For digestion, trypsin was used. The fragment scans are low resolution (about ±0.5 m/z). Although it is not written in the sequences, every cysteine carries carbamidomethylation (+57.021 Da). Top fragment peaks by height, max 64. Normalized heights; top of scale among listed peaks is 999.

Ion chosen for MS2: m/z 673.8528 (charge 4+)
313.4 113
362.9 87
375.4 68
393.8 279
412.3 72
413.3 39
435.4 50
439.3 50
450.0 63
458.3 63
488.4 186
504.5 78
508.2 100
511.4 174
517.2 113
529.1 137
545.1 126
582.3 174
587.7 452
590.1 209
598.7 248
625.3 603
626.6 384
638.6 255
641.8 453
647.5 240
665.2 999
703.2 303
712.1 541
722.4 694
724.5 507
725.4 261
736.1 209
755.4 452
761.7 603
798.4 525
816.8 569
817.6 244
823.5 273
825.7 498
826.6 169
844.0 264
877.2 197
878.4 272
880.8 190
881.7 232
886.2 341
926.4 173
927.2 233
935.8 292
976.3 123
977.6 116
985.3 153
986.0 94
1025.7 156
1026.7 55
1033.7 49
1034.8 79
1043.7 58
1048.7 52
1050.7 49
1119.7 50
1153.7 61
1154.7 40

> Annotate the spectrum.
y4 (375.4); y5 +I (488.4); y6 +H (625.3); y6^2 (313.4); y7 +V (724.5); y7^2 (362.9); y8 +V (823.5); y10 +QV (1050.7); y11^2 +K (590.1); y12^2 +D (647.5); y13^2 +E (712.1); y14^2 +V (761.7); y14^3 (508.2); y15^2 +Q (825.7); y17^3 +VQ (626.6); y20^3 +TGE (722.4); y21^3 +V (755.4); b5 (529.1); b9^2 (458.3); b10 +Q (1043.7); b16^2 (886.2); b17^2 +V (935.8); b18^2 +V (985.3); b19^2 +V (1034.8); b20^3 +H (736.1); y10-17 (1033.7); y12-18^2 (638.6); b5-18 (511.4); b11-18 (1153.7); b16-18^2 (877.2); b19-18^2 or b10-18 (1025.7); y7 isotope (725.4); b11-18 isotope (1154.7)

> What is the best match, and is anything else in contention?
- EGDKVTGEVQQVEDKQVVVHINGGK: secure, 99%

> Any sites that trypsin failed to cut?
The count is 2, after K4 and K15.

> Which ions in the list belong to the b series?
b5, b9, b10, b16, b17, b18, b19 and b20.